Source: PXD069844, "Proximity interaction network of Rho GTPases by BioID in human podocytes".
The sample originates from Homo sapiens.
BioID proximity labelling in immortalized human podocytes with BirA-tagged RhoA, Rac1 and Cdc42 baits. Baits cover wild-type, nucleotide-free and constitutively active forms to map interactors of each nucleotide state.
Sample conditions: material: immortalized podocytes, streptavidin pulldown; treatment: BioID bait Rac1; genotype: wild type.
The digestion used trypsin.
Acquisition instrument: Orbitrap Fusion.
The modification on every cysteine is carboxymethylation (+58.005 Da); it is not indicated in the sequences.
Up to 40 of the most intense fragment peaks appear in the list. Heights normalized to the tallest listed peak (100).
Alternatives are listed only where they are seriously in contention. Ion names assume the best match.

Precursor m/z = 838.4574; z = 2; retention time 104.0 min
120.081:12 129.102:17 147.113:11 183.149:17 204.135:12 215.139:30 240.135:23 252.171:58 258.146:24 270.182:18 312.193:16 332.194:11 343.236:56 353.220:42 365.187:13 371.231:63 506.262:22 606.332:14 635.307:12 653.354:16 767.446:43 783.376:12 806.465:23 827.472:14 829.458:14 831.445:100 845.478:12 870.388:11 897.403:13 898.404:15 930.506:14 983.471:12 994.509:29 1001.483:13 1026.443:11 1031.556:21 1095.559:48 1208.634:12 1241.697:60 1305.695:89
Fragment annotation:
147.113: y1 +K
365.187: y3 +M[Oxidation]A
606.332: y6 +GLA
831.445: y8 +PQ
994.509: y9 +Y
1095.559: y10 +T
1208.634: y11 +I
1305.695: y12 +P
653.354: y12++
270.182: b2 +K[Formyl]L
371.231: b3 +T
845.478: b7
767.446: y8-CH4SO
930.506: y9-CH4SO
1031.556: y10-CH4SO
1241.697: y12-CH4SO
252.171: b2-H2O
353.220: b3-H2O
827.472: b7-H2O
129.102: a1
343.236: a3
806.465: p-CH4SO++
829.458: p-H2O++
215.139: internal-LT
312.193: internal-LTP
Sequences that fit: {"K[Formyl]LTPITYPQGLAM[Oxidation]AK": 0.55, "[Formyl]-KLTPITYPQGLAM[Oxidation]AK": 0.30}
The site of the modification is ambiguous.
Source protein: Ras-related C3 botulinum toxin substrate 1 (RAC1, P63000)